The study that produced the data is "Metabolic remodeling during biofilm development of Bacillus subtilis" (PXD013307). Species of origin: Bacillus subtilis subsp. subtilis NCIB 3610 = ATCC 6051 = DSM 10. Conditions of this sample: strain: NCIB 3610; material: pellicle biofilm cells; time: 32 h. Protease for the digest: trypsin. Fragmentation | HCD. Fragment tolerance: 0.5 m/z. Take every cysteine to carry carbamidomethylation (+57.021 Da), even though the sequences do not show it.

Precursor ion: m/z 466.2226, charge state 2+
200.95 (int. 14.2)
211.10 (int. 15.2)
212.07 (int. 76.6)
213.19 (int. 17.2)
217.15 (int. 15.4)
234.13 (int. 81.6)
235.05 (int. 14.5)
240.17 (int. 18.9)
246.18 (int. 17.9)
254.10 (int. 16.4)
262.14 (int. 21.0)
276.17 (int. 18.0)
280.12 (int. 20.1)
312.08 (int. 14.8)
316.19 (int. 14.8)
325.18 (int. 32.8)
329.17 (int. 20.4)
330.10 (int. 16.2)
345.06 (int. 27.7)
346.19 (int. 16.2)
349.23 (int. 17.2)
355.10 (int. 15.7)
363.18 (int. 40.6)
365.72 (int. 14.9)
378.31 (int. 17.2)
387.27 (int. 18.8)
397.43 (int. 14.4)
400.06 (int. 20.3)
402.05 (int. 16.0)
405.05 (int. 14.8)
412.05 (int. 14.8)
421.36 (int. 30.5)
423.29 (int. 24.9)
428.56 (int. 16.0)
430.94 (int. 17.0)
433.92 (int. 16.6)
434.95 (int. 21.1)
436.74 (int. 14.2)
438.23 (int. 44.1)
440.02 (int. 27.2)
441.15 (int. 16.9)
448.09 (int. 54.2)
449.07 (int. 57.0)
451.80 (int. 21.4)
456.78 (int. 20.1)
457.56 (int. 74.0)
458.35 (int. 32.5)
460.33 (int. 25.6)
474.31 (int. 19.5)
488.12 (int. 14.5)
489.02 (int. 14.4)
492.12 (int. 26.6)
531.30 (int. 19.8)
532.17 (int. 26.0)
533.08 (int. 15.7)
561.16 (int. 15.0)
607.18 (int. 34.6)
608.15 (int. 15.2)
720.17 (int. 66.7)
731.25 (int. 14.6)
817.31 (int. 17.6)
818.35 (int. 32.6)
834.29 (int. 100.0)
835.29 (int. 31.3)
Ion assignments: b2 (212.07) | y2 (234.13) | b3 (325.18) | y3-H2O (345.06) | y3 (363.18) | b4 (440.02) | p-H2O^2 (457.56) | y4 (492.12) | y5 (607.18) | y5+i (608.15) | y6 (720.17) | y7 (834.29) | y7+i (835.29)
Ranking:
1) PNIDEESK (0.99)
Mods: none
Formula: C38H62N10O17
Theoretical neutral mass: 930.4294 Da
Share of listed intensity explained: 38%
Protein: Small ribosomal subunit protein bS6 (rpsF, P21468)
Residues: 12-19
Residues the ladder does not order: S7-K8